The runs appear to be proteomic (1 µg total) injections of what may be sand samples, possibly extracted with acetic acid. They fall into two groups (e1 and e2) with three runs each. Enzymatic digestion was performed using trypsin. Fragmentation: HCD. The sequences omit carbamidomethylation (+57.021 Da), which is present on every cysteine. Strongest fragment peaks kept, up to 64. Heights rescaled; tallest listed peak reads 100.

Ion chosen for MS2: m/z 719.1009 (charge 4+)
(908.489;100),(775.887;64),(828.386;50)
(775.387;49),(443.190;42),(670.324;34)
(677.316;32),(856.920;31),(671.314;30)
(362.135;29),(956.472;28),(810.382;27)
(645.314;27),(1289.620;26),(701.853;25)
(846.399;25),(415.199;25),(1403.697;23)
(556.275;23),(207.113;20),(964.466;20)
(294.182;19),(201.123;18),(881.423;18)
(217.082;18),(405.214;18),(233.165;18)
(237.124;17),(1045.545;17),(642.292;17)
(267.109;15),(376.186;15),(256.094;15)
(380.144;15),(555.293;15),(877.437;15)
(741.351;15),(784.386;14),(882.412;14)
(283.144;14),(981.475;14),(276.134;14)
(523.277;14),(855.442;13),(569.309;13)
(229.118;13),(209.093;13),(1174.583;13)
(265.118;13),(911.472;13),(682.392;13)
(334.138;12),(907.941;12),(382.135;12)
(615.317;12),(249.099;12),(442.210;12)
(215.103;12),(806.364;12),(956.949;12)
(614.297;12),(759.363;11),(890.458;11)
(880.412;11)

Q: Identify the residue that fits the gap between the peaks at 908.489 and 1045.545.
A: The step is 137.056; histidine (H) has residue mass 137.059 and matches it.

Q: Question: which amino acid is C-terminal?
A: Lysine (K).

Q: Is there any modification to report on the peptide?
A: No, none to report.

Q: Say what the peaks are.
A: 201.123 LD-CO internal | 209.093 b2-NH3 | 215.103 VD internal | 217.082 DT internal | 229.118 LD internal | 237.124 TY-CO internal | 249.099 EH-H2O internal | 265.118 TY internal | 267.109 EH internal | 276.134 FQ internal | 294.182 y2 | 362.135 DTY-H2O internal | 376.186 FLD internal | 380.144 DTY internal | 382.135 DEH internal | 405.214 y3-NH3 | 442.210 b4-H2O | 443.190 b4-NH3 | 523.277 y8++ | 555.293 b5-H2O | 556.275 b5-NH3 | 569.309 y4 | 615.317 PELFQ internal | 645.314 y10++ | 670.324 b6-H2O | 682.392 y5 | 701.853 y11++ | 741.351 b7-H2O | 759.363 b7 | 775.387 y12++ | 775.887 y12++ isotope | 828.386 b8-H2O | 846.399 b8 | 856.920 y13++ | 908.489 y7 | 1045.545 y8 | 1174.583 y9 | 1289.620 y10

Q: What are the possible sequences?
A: QPSFLDASVDTYFIDEHPELFQFK
Certainty: 0.99
Runners-up: none

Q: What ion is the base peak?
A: m/z 908.489 is identified as y7, representing the last 7 residues (PELFQFK), charge 1+.

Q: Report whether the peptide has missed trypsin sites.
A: None present.

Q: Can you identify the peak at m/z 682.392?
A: The signal at m/z 682.392 is annotated y5: the last 5 residues (LFQFK), charge 1+.